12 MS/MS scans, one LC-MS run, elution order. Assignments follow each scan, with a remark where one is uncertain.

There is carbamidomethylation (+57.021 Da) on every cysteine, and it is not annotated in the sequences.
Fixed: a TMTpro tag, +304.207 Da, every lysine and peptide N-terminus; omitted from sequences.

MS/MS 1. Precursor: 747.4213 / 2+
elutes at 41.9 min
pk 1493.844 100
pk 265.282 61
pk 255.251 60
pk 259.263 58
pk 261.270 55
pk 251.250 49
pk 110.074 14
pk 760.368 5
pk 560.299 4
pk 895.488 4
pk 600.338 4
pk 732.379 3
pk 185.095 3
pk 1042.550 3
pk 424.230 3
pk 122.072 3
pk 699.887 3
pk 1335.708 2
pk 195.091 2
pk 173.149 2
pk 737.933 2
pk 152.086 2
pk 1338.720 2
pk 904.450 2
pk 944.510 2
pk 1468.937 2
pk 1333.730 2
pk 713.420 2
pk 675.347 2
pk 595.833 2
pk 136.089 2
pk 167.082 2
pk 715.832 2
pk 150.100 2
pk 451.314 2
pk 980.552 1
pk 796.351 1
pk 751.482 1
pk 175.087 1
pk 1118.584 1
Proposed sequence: AHSCPSVK
How sure: fairly confident
Order taken from the database: H2-S3, P5-V7
Assignments: y1 451.31 | y7 1118.58 | b3 600.34 | b4 760.37 | a4 732.38 | prec 1493.84 | imm(H) 110.07

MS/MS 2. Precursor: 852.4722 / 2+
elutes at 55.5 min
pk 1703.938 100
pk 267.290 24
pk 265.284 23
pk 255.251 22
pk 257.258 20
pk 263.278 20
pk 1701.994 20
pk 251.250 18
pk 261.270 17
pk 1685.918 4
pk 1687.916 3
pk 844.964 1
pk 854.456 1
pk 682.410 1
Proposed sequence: LSSNGTASSGSK
How sure: tentative
Assignments: y4 682.41 | prec 1703.94

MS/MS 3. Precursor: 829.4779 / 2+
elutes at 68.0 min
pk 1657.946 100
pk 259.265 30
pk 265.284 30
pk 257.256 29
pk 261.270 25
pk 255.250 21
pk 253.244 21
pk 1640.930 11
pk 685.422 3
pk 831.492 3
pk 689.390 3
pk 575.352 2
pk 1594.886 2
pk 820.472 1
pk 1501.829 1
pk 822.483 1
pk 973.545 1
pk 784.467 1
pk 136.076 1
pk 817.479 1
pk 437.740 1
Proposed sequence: NGVNQGVAYK
How sure: fairly confident
Order taken from the database: N1-V3, Q5-V7, A8-K10
Assignments: y3 685.42 | b3 575.35 | b4 689.39 | b7 973.55 | prec-H2O++ 820.47 | prec 1657.95 | imm(Y) 136.08

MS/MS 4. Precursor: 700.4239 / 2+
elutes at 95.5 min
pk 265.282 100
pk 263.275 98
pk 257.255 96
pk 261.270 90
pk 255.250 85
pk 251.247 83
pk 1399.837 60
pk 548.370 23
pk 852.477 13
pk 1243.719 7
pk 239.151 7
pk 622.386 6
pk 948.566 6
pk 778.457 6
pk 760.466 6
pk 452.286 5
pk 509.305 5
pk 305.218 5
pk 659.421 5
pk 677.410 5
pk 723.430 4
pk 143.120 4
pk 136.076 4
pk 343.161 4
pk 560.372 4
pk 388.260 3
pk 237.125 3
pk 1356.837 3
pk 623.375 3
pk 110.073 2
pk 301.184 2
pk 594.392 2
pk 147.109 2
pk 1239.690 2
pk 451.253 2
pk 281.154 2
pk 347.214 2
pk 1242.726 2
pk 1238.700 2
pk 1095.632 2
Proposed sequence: FGITEPK
How sure: fairly confident
Order taken from the database: P6-K7
Assignments: y2 548.37 | y3 677.41 | y4 778.46 | y6 948.57 | b1 452.29 | b2 509.31 | b3 622.39 | b4 723.43 | b5 852.48 | y4-H2O 760.47 | a3 594.39 | prec 1399.84

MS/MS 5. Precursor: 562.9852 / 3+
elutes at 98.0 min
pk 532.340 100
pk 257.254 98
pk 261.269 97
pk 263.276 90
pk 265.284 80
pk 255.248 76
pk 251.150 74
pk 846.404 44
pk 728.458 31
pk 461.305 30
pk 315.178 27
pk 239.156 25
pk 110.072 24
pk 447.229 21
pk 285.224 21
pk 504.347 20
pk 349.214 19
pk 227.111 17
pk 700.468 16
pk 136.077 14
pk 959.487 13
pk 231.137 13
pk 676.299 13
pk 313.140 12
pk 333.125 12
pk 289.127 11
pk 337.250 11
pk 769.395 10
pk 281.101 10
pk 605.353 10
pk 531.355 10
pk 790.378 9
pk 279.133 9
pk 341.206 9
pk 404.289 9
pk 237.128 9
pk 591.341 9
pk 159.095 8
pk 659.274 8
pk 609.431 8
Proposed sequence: VGAPVIGLNDSGGAR
How sure: confident
Order taken from the database: V1-G2, P4-V5, G7-L8, N9-D10, S11-R15
Assignments: y5 447.23 | y7 676.30 | y9 846.40 | y10 959.49 | b2 461.31 | b3 532.34 | b5 728.46 | y7-NH3 659.27 | a3 504.35 | a5 700.47

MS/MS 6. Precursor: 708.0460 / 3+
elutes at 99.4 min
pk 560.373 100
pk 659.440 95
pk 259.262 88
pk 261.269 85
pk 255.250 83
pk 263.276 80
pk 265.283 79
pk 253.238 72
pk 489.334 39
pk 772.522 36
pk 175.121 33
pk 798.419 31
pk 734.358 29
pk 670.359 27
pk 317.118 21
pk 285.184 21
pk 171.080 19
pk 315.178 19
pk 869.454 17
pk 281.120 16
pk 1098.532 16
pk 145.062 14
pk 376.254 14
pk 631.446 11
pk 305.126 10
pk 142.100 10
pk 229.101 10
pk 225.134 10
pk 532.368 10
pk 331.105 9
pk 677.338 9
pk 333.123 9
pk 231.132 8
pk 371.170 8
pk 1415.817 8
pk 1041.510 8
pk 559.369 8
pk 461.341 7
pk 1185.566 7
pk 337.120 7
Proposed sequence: AIAVLTSGGDAQGM[+15.9949]NAAVR
How sure: fairly confident
Order taken from the database: T6-Q12, M14-V18
Assignments: y1 175.12 | y6 677.34 | y7 734.36 | b1 376.25 | b2 489.33 | b3 560.37 | b4 659.44 | b5 772.52 | y7-CH4SO 670.36 | y8-CH4SO 798.42 | y9-CH4SO 869.45 | y11-CH4SO 1041.51 | y12-CH4SO 1098.53 | y13-CH4SO 1185.57 | a2 461.34 | a4 631.45 | int. QGM[+15.9949] 333.12

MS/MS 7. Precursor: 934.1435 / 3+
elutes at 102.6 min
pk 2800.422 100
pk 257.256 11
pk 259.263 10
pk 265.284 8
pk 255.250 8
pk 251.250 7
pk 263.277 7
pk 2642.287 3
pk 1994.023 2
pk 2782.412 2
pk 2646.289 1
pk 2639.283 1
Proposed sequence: CSSPAPGPGKEWEEYTQIR
How sure: tentative
Assignments: y14 1994.02 | prec 2800.42

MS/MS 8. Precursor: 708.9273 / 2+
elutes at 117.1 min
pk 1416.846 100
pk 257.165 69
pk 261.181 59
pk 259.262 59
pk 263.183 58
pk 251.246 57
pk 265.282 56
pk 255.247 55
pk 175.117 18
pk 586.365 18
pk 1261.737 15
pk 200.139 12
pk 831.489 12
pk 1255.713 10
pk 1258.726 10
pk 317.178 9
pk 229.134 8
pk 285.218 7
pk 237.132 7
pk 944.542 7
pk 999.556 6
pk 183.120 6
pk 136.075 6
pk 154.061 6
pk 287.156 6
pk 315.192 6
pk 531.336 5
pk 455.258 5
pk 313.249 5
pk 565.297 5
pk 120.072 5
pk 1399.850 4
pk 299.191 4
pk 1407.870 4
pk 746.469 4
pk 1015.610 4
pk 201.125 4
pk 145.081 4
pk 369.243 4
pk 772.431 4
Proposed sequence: INIADLAVQR
How sure: fairly confident
Order taken from the database: N2-I3, A4-D5, L6-A7, V8-Q9
Assignments: y1 175.12 | y5 586.37 | y7 772.43 | y9 999.56 | b5 831.49 | b7 1015.61 | prec 1416.85

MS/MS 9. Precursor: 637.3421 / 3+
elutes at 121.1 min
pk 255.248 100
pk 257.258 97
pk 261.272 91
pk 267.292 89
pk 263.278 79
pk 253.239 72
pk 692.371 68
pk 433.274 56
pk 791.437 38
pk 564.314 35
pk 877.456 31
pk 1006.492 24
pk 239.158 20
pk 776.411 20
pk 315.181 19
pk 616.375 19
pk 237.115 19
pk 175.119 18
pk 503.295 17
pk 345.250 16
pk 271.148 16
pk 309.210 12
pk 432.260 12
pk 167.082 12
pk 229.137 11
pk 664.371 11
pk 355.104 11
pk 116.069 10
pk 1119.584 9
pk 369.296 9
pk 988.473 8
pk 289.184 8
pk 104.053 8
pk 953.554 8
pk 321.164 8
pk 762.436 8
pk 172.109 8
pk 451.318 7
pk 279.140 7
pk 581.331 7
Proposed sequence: QMQVLETCIATVGR
How sure: confident
Order taken from the database: T11-G13
Assignments: y1 175.12 | y4 432.26 | y5 503.30 | y6 616.38 | y7 776.41 | y8 877.46 | y9 1006.49 | y10 1119.58 | b1 433.27 | b2 564.31 | b3 692.37 | b4 791.44 | a3 664.37 | imm(M) 104.05

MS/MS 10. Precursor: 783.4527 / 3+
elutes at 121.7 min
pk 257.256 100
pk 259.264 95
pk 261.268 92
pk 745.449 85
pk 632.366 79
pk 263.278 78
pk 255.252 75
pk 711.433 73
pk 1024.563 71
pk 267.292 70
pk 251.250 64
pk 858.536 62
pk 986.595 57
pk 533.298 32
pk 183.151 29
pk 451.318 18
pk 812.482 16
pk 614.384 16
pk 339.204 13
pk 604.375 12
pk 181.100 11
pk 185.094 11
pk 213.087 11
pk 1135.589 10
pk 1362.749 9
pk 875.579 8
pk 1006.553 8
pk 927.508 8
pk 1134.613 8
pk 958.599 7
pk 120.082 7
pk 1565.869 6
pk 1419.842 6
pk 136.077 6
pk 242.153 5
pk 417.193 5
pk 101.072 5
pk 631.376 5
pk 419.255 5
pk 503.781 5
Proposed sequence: NNVILQPLQPDTPYK
How sure: confident
Order taken from the database: P7-Q9
Assignments: y1 451.32 | y2 614.38 | y3 711.43 | y4 812.48 | y5 927.51 | y6 1024.56 | y9 1362.75 | b1 419.26 | b2 533.30 | b3 632.37 | b4 745.45 | b5 858.54 | b6 986.60 | y6-H2O 1006.55 | y6-H2O++ 503.78 | y7-H2O 1134.61 | y7-NH3 1135.59 | a3 604.38 | a6 958.60 | int. PD 213.09 | int. LQP 339.20 | imm(Q) 101.07 | imm(Y) 136.08

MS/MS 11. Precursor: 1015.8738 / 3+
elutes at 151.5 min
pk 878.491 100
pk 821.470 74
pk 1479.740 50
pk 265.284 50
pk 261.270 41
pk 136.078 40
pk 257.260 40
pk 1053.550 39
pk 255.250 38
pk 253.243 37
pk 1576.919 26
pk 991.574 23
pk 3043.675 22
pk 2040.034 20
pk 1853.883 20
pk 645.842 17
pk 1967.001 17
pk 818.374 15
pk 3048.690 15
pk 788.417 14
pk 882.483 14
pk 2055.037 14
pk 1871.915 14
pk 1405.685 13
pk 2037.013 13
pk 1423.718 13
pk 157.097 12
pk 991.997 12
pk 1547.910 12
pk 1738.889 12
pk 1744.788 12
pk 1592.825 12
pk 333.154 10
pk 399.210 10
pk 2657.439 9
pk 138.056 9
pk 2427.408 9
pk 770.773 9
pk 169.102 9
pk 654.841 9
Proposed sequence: YVDSLGNPSANGLYDLALGPADSK
How sure: fairly confident
Order taken from the database: Y1-L5, G6-N7, P8-G12, Y14-A17, P20-K24
Assignments: y5 821.47 | y6 878.49 | y7 991.57 | b5 882.48 | b7 1053.55 | b12 1479.74 | b13 1592.83 | b17 2055.04 | b11-NH3 1405.69 | b15-NH3 1853.88 | b17-H2O 2037.01 | imm(Y) 136.08

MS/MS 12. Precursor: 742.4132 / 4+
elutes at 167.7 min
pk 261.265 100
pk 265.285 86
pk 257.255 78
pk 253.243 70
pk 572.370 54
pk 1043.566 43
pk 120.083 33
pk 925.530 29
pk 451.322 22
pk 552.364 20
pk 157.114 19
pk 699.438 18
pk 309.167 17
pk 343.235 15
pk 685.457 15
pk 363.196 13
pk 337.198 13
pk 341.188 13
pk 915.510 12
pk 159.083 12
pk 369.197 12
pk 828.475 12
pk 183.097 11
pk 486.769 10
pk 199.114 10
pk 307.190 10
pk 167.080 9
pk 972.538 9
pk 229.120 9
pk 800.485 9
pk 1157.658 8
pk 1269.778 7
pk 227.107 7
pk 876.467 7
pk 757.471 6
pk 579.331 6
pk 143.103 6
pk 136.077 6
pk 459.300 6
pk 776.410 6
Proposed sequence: GPLLDDGALLQAVSAGATSPEFTK
How sure: fairly confident
Order taken from the database: G1-L3, L9-S19
Assignments: y1 451.32 | y2 552.36 | y3 699.44 | y4 828.48 | y5 925.53 | b3 572.37 | b4 685.46 | b5 800.49 | b6 915.51 | b7 972.54 | b8 1043.57 | y13-H2O++ 776.41 | imm(F) 120.08

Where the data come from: In terms of species, the sample is from Cricetulus griseus. Recorded for this sample: run type: fraction series; strain: CHO-K1 GS; material: cells; extract: tryptic peptides, high pH reversed-phase fraction; fraction: fraction 3. The proteins underwent trypsin digestion. MS instrument: timsTOF Pro.